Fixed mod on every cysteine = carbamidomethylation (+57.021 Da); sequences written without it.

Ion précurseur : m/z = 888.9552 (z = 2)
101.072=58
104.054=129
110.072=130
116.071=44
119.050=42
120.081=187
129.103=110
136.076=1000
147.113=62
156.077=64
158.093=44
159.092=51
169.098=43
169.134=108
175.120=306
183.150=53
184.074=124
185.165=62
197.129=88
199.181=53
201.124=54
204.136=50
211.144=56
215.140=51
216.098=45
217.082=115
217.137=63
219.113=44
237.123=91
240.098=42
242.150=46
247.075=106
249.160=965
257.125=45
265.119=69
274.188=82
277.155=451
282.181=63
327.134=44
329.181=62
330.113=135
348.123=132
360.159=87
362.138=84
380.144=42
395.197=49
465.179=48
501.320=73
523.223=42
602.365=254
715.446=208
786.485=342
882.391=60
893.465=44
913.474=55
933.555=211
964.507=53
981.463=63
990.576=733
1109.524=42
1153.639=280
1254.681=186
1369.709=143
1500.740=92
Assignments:
175.120  y1
274.188  y2
501.320  y4
602.365  y5
715.446  y6
786.485  y7
933.555  y8
990.576  y9
1153.639  y10
1254.681  y11
1369.709  y12
1500.740  y13
277.155  b2
523.223  b4
158.093  y1-NH3
249.160  a2
197.129  int(IT-H2O)
215.140  int(IT)
216.098  int(TN)
217.082  int(DT)
219.113  int(FA)
237.123  int(TY-CO)
247.075  int(MD)
265.119  int(TY)
329.181  int(ITN)
330.113  int(MDT-H2O)
348.123  int(MDT)
360.159  int(LMD)
362.138  int(DTY-H2O)
380.144  int(DTY)
104.054  immonium M
120.081  immonium F
136.076  immonium Y
Ranked matches: {"YLMDTYGFAITNIVR": "99%"}
PTMs: none
Elemental formula: C82H125N19O23S
Precursor error: +2.4 ppm
Intensity explained: 79%
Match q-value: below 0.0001
Protein's organism: Neurospora crassa

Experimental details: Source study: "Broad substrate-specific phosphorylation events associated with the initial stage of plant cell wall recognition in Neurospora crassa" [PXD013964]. Species: Neurospora crassa. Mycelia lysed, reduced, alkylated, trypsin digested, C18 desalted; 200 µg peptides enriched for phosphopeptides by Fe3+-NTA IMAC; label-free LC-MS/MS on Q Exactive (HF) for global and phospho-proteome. Recorded for this sample: strain: FGSC 2489; genotype: wild type; medium: Vogel's salts, pre-grown on 2% sucrose; treatment: cellobiose; dose: 0.5%; time: 2 minute. Proteins were cut into peptides with trypsin.